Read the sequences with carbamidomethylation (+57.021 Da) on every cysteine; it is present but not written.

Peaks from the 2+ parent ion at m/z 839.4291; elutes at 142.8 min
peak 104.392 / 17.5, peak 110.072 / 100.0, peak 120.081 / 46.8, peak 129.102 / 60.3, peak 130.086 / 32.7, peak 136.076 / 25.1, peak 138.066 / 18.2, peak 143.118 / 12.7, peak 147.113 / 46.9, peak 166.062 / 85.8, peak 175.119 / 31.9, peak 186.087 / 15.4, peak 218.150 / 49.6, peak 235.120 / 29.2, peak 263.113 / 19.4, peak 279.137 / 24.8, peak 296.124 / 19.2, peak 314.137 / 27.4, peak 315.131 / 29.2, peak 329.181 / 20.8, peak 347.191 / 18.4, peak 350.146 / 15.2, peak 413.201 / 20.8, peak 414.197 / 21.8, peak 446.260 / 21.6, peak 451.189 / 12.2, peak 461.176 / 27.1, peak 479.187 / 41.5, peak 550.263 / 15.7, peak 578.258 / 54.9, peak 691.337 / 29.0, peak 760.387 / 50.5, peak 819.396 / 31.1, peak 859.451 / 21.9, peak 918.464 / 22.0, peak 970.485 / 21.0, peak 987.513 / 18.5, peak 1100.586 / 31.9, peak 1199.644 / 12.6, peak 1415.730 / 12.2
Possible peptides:
#1 (fo)-HPSEVLQVGQEVEAK: 0.90
Mods: formylation on the N-terminus
Chemical formula: C72H116N20O26
Monoisotopic mass: 1676.8370 Da
Bonds covered: 12 of 14
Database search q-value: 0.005
From protein: 30S ribosomal protein S1 (rpsA, A0ABR4RBB5)
Protein positions: 240-254
Observed mass: 1676.844 Da
Residues the ladder does not order: G9-E11
Labelled peaks: 110.072 imm. H, 129.102 y1-H2O, 130.086 y1-NH3, 138.066 a1, 147.113 y1, 166.062 b1, 186.087 int GQ, 218.150 y2, 235.120 a2, 263.113 b2, 315.131 int GQE, 329.181 y3-H2O, 347.191 y3, 350.146 b3, 413.201 int PSEV, 414.197 int VGQE, 446.260 y4, 451.189 a4, 461.176 b4-H2O, 479.187 b4, 550.263 a5, 578.258 b5, 691.337 b6, 760.387 y7, 819.396 b7, 859.451 y8, 918.464 b8, 970.485 y9-NH3, 987.513 y9, 1100.586 y10, 1199.644 y11, 1415.730 y13

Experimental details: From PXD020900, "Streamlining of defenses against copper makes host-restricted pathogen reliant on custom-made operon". The sample derives from Bordetella bronchiseptica. Conditions of this sample: material: cells; medium: Stainer-Scholte medium. The digestion used trypsin. The experiment used Q Exactive as its mass spectrometer.